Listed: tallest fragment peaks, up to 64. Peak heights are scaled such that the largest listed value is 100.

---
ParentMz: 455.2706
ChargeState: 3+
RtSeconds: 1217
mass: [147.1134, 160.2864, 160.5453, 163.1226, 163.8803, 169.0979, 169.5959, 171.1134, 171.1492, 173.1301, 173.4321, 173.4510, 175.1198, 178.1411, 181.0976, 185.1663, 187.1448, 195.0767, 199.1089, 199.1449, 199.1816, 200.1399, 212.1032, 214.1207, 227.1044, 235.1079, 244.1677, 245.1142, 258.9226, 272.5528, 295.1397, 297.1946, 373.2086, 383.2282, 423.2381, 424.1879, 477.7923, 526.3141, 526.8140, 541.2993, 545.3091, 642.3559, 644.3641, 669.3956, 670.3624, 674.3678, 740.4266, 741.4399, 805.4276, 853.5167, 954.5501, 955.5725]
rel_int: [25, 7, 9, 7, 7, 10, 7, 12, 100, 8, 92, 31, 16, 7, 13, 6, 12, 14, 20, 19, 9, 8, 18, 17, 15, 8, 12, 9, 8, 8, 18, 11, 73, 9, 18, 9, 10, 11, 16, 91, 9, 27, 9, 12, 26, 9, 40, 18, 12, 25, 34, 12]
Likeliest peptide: VVNPTLAKPAPEK
Probability: 99%
Competing matches: none
Formula: C62H106N16O18 | Calculated mass: 1362.7871 Da | Bond coverage: 9 of 12 | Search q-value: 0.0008 | Species: Clostridioides difficile | Neutral mass: 1362.790 Da
Ions assigned: 171.1492: a2, 541.2993: y5, 373.2086: y3, 740.4266: y7, 853.5167: y8, 147.1134: y1, 199.1089: int(PT), 199.1449: b2, 212.1032: int(NP), 214.1207: int(VN), 227.1044: int(PE), 181.0976: int(PT-H2O), 669.3956: y6, 171.1134: int(PT-CO), 297.1946: int(AKP), 526.3141: y10^2+, 169.0979: int(PA), 477.7923: y9^2+, 383.2282: int(PTLA), 200.1399: int(AK)

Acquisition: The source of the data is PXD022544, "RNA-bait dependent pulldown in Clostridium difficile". Derived from Clostridioides difficile 630. Enzymatic digestion was performed using trypsin. Spectra were acquired by HCD fragmentation; the instrument was Orbitrap Fusion.